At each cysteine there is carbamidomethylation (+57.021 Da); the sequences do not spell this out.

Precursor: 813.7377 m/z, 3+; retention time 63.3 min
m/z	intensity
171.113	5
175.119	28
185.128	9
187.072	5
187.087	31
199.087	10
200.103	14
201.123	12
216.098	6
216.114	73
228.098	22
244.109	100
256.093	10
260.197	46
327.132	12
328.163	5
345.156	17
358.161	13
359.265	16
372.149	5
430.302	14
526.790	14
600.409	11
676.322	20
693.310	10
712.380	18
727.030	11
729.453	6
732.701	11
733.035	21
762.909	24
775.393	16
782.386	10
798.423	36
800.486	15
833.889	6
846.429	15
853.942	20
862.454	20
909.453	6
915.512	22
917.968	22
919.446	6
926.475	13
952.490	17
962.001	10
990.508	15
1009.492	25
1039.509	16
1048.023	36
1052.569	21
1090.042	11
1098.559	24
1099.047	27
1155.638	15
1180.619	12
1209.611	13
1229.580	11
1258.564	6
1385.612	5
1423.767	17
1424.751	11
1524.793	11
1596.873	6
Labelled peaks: 260.197: y2 +LK, 359.265: y3 +V, 430.302: y4 +A, 600.409: y6 +GL, 729.453: y7 +E, 800.486: y8 +A, 915.512: y9 +D, 1052.569: y10 +H, 526.790: y10++, 1180.619: y11 +Q, 1423.767: y14 +GSV, 712.380: y14++, 1524.793: y15 +T, 762.909: y15++, 798.423: y16++ +A, 862.454: y17++ +Q, 926.475: y18++ +Q, 962.001: y19++ +A, 990.508: y20++ +G, 1048.023: y21++ +D, 1098.559: y22++ +T, 732.701: y22+++, 244.109: b2 +GW, 345.156: b3 +T, 853.942: y17-NH3++, 917.968: y18-NH3++, 1039.509: y21-NH3++, 1090.042: y22-NH3++, 216.114: a2, 171.113: internal-GL, 185.128: internal-LA, 187.072: internal-DA, 200.103: internal-AQ, 328.163: internal-AQQ, 372.149: internal-DGAQ, 733.035: y22+++ isotope
Assignment: GWTDGAQQATGSVQHDAEGLAVLK (99%)
Mods: none
Matched intensity: 66%
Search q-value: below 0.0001
Protein match: Alpha-2-macroglobulin (MXAN_2974, Q1D840)
Residues: 898-921
Protein's organism: Myxococcus xanthus
Precursor neutral mass: 2438.191 Da
Residues whose order the peaks leave open: G1-W2, G11-V13, G19-L20, L23-K24

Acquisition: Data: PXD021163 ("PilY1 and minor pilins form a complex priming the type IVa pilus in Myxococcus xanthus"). Taxon: Myxococcus xanthus DK 1622. Sample conditions: strain: DK1622 derivative. Digestion: trypsin. Recorded on Q Exactive.